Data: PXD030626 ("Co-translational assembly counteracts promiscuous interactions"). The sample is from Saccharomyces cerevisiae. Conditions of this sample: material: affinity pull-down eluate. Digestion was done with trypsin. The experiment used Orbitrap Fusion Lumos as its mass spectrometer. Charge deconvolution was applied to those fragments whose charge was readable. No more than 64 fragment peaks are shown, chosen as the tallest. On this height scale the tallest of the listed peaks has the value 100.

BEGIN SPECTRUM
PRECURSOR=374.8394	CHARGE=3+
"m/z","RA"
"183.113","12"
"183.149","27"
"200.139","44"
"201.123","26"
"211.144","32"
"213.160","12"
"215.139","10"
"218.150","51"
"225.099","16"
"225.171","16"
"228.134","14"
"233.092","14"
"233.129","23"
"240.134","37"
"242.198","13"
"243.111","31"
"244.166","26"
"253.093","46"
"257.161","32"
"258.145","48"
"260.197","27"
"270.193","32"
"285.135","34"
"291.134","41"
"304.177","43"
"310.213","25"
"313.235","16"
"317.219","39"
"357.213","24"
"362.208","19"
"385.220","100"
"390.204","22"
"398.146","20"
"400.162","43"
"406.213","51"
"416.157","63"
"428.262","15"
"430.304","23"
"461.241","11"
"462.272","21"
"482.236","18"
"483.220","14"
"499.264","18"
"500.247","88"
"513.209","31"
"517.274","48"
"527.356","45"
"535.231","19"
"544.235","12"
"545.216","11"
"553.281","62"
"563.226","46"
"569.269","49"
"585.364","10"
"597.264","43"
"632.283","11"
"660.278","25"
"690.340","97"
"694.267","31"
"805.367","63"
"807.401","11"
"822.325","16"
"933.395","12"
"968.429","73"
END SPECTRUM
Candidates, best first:
1) GPYDHFMQK (confident)
PTMs: none | Monoisotopic mass: 1121.4964 Da | Explained intensity: 21% | From protein: Glutamine--fructose-6-phosphate aminotransferase [isomerizing] (GFA1, P14742) | Order not fixed by the main ion series: G1-P2, M7-K9
Assignments: 257.161 is y(2)-H2O, 258.145 is y(2)-NH3, 406.213 is y(3), 553.281 is y(4), 690.340 is y(5), 805.367 is y(6), 968.429 is y(7)